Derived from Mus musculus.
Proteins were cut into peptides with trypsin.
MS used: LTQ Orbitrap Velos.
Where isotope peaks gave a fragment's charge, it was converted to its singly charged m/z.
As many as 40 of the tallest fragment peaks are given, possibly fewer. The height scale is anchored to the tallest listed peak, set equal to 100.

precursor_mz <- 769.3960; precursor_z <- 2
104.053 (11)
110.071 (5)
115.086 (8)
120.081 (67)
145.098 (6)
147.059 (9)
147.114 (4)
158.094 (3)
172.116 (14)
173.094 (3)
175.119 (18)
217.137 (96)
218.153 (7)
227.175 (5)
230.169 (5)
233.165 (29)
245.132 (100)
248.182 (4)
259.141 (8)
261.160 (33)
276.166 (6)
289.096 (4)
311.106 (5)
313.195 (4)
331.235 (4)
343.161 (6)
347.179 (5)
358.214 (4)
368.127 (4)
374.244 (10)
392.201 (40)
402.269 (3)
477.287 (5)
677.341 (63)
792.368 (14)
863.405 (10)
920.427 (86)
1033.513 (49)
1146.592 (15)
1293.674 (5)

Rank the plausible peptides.
MLFLLGADGGC[+71.0371]ITR, firm, 99%

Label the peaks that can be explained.
104.053 -> M immonium, 120.081 -> F immonium, 158.094 -> y1-17, 175.119 -> y1, 217.137 -> a2, 227.175 -> internal LL, 233.165 -> internal LF-28, 245.132 -> b2, 259.141 -> y2-17, 261.160 -> internal LF, 276.166 -> y2, 289.096 -> internal GGC[+71.0371], 374.244 -> internal LFL, 392.201 -> b3, 677.341 -> y6, 792.368 -> y7, 863.405 -> y8, 920.427 -> y9, 1033.513 -> y10, 1146.592 -> y11, 1293.674 -> y12

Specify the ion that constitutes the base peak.
Ion b2 is the peak at m/z 245.132: the first 2 residues (ML), charge 1+.

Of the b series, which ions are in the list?
b2 and b3.

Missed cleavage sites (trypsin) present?
The peptide contains none.